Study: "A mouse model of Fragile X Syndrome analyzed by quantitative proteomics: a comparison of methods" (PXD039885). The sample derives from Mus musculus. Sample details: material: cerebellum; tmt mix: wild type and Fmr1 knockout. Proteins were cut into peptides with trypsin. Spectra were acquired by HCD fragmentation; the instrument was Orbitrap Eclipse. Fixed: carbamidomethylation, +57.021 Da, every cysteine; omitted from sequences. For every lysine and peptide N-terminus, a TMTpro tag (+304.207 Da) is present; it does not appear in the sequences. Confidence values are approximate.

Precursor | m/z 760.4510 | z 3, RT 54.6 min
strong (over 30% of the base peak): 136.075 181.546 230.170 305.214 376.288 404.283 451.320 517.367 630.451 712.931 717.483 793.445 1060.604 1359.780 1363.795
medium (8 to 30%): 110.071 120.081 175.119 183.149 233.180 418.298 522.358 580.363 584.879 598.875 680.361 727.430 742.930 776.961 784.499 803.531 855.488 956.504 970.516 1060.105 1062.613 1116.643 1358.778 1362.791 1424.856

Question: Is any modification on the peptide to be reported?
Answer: No, there is none to report.

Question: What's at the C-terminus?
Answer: K (lysine).

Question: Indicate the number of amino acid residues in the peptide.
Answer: Its length is 14 residues.

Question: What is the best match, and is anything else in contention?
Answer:
  INRLPANLLDQFEK (confident, 99%)

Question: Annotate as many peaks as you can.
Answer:
y1: 451.320
b10++: 712.931
intact tag: 305.214
y2: 580.363
b1: 418.298
imm(F): 120.081
b10: 1424.856
y4: 855.488
y3: 727.430
y5: 970.516
b11++: 776.961
b4-NH3: 784.499
b8++: 598.875
Further peaks fit a co-eluting peptide: M(ox)LDLYSQISSVPIGYNHPALAK, 4+, precursor 761.17. Ions: y2 522.358, b3 680.361, b4 793.445, y5 803.531, b5 956.504